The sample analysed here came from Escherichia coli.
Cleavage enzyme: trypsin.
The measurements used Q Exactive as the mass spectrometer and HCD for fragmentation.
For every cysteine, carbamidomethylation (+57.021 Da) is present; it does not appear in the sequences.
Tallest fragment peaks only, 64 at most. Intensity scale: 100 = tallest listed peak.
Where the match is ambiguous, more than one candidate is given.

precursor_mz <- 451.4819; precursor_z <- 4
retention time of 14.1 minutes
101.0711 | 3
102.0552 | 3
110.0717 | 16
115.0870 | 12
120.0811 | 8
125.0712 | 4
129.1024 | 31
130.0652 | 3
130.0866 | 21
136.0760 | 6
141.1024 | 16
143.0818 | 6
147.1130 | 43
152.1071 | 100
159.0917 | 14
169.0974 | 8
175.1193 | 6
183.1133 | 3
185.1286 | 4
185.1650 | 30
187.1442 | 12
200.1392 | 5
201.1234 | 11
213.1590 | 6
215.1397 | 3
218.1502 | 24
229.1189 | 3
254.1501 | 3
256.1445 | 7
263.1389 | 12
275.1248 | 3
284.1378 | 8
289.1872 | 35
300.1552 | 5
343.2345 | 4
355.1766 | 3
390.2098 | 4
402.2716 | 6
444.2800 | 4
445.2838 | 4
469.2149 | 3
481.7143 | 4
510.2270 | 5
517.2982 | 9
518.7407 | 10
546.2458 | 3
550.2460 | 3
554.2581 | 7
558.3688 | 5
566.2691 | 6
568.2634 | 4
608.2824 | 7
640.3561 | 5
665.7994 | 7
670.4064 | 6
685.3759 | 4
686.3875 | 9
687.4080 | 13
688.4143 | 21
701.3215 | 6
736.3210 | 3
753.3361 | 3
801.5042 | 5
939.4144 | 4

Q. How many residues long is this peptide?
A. The peptide is 15 residues long.

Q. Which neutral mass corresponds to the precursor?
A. 1801.898 Da, obtained as 4 × (m/z − 1.00728).

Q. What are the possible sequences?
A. APWFHHQEGK(+68.03)DIAAK
Conf.: very strong, 99%

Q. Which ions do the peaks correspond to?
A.
147.1130	y(1)
218.1502	y(2)
289.1872	y(3)
402.2716	y(4)
517.2982	y(5)
169.0974	b(2)
355.1766	b(3)
701.3215	b(11)^2
129.1024	y(1)-H2O
130.0866	y(1)-NH3
200.1392	y(2)-H2O
201.1234	y(2)-NH3
141.1024	a(2)
300.1552	DIA internal
568.2634	PWFH internal
101.0711	imm Q
102.0552	imm E
110.0717	imm H
120.0811	imm F
159.0917	imm W

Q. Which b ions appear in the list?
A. b2, b3 and b11.